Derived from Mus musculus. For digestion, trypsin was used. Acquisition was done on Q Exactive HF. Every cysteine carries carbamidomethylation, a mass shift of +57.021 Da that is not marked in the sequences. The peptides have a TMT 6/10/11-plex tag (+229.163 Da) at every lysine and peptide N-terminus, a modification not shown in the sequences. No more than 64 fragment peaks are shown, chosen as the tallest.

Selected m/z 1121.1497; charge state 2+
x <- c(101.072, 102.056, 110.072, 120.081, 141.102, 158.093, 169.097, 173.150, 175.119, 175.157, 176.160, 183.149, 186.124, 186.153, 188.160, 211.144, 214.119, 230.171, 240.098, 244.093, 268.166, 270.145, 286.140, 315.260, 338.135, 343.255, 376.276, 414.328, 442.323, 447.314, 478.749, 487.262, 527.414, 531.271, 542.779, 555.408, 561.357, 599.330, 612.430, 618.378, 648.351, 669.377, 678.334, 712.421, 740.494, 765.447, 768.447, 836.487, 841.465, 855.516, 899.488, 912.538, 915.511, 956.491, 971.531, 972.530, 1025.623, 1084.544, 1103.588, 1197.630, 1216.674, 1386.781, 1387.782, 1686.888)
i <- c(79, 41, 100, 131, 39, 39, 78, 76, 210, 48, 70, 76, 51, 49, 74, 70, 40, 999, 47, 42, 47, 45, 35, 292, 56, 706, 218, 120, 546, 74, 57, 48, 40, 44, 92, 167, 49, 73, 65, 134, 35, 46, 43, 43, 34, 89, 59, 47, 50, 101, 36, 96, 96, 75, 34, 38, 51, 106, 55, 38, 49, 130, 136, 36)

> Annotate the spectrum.
175.119 -> y1 | 648.351 -> y5 | 915.511 -> y8 | 1103.588 -> y10 | 1216.674 -> y11 | 1386.781 -> y13 | 1686.888 -> y16 | 343.255 -> b1 | 442.323 -> b2 | 555.408 -> b3 | 612.430 -> b4 | 740.494 -> b5 | 855.516 -> b6 | 912.538 -> b7 | 1025.623 -> b8 | 158.093 -> y1-NH3 | 315.260 -> a1 | 414.328 -> a2 | 527.414 -> a3 | 141.102 -> internal PA-CO | 169.097 -> internal PA | 244.093 -> internal QN[Deamidated] | 268.166 -> internal PAV | 270.145 -> internal TPA | 286.140 -> internal N[Deamidated]GI | 101.072 -> imm. Q | 230.171 -> whole tag | 1387.782 -> y13 isotope

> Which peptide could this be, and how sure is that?
LVIGQN[Deamidated]GILSTPAVSCIIR 99%

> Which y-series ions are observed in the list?
y1, y5, y8, y10, y11, y13 and y16.

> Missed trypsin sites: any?
None present.

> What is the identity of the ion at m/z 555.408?
Ion b3 is the peak at m/z 555.408: the first 3 residues (LVI), charge 1+.

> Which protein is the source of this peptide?
Phosphoglucomutase-1 (Pgm1, Q9D0F9), residues 86 to 104.